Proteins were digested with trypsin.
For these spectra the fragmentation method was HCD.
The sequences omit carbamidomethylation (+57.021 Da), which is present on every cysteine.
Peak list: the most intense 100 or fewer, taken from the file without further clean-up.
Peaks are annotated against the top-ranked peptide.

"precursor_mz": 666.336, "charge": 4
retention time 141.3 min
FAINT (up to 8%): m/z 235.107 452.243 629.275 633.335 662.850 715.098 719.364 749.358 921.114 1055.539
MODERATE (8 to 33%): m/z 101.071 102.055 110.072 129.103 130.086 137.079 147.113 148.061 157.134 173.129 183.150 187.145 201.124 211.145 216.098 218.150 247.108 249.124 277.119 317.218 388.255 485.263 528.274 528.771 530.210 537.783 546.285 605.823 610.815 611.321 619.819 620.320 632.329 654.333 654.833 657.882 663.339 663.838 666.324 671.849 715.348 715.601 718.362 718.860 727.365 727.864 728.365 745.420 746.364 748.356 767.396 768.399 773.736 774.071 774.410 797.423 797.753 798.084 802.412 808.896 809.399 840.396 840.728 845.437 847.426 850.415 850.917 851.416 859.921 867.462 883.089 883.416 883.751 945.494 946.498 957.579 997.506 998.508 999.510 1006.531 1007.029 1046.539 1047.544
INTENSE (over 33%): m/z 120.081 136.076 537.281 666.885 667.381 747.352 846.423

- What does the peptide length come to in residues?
  The peptide is 24 residues long.

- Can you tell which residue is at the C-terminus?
  Lysine, K.

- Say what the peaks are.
  Imm-Q (101.071) | Imm-E (102.055) | Imm-H (110.072) | Imm-F (120.081) | y_1-H2O+ (129.103) | y_1-NH3+ (130.086) | Imm-Y (136.076) | Imm-Y isotope (137.079) | y_1+ (147.113) | a_2+ (183.150) | y_2-NH3+ (201.124) | b_2+ (211.145) | internal-SQ (216.098) | y_2+ (218.150) | internal-FS (235.107) | internal-TF (249.124) | y_3+ (317.218) | y_4+ (388.255) | b_8++ (452.243) | b_4+ (485.263) | b_10-H2O++ (537.281) | b_10-H2O++ isotope (537.783) | b_10++ (546.285) | b_11-H2O++ (610.815) | b_11-H2O++ isotope (611.321) | b_11++ (619.819) | b_11++ isotope (620.320) | b_5+ (632.329) | b_5+ isotope (633.335) | b_12-H2O++ (654.333) | b_12-H2O++ isotope (654.833) | b_12++ (663.339) | b_12++ isotope (663.838) | b_13-H2O++ (718.362) | b_13-H2O++ isotope (718.860) | b_13-H2O++ 2nd isotope (719.364) | b_13++ (727.365) | b_13++ isotope (727.864) | b_13++ 2nd isotope (728.365) | b_6+ (745.420) | y_7+ (747.352) | y_7+ isotope (748.356) | y_7+ 2nd isotope (749.358) | b_14++ (808.896) | b_14++ isotope (809.399) | y_8+ (846.423) | y_8+ isotope (847.426) | b_15-H2O++ (850.415) | b_15-H2O++ isotope (850.917) | b_15-H2O++ 2nd isotope (851.416) | y_9+ (945.494) | y_9+ isotope (946.498) | y_10+ (1046.539) | y_10+ isotope (1047.544)

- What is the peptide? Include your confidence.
  PIHHFLGTSTFSQYTVVDEN[Deamidated]AVAK
Confidence: 0.99
Alternative assignments: none

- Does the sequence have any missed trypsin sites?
  The peptide contains none.